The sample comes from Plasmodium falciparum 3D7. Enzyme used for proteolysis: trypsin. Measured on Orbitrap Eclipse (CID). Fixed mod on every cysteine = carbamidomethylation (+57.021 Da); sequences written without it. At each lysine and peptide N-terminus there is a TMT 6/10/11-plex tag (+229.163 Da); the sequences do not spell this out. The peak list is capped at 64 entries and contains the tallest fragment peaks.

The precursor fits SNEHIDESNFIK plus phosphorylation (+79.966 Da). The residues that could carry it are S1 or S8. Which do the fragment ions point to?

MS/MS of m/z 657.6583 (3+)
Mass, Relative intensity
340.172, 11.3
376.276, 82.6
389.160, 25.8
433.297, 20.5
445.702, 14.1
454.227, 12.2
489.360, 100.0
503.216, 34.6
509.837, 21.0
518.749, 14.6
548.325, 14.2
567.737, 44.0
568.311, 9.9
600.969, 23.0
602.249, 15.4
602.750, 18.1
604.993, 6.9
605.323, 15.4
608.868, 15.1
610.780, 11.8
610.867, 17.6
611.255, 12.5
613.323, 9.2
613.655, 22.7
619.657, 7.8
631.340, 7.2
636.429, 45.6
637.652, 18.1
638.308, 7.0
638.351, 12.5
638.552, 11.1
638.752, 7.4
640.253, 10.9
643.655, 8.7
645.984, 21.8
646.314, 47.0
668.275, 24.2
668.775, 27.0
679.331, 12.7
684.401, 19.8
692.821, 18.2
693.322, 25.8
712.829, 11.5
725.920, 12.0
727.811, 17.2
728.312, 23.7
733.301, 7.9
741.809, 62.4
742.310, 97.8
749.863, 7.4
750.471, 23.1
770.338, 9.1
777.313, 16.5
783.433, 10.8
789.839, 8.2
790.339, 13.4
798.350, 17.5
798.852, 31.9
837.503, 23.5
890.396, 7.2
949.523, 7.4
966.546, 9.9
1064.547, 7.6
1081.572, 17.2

The modification is located at S1, i.e. S[Phospho]NEHIDESNFIK. ion(s): b(4)++ at 389.160, b(6)++ at 503.216 and b(7)++ at 567.737 | fits: S1 | does not fit: S8.

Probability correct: 0.99
Peaks accounted for: 376.276 (y(1)), 489.360 (y(2)), 636.429 (y(3)), 750.471 (y(4)), 837.503 (y(5)), 966.546 (y(6)), 1081.572 (y(7)), 640.253 (b(3)), 777.313 (b(4)), 389.160 (b(4)++), 890.396 (b(5)), 445.702 (b(5)++), 503.216 (b(6)++), 567.737 (b(7)++), 611.255 (b(8)++), 668.275 (b(9)++), 741.809 (b(10)++), 798.350 (b(11)++), 949.523 (y(6)-NH3), 1064.547 (y(7)-NH3), 679.331 (b(4)-H3PO4), 340.172 (b(4)-H3PO4++), 454.227 (b(6)-H3PO4++), 518.749 (b(7)-H3PO4++), 602.249 (b(8)-H2O++), 692.821 (b(10)-H3PO4++), 733.301 (b(10)-NH3++), 789.839 (b(11)-NH3++), 602.750 (b(8)-H2O++ isotope), 668.775 (b(9)++ isotope), 693.322 (b(10)-H3PO4++ isotope), 742.310 (b(10)++ isotope), 790.339 (b(11)-NH3++ isotope), 798.852 (b(11)++ isotope)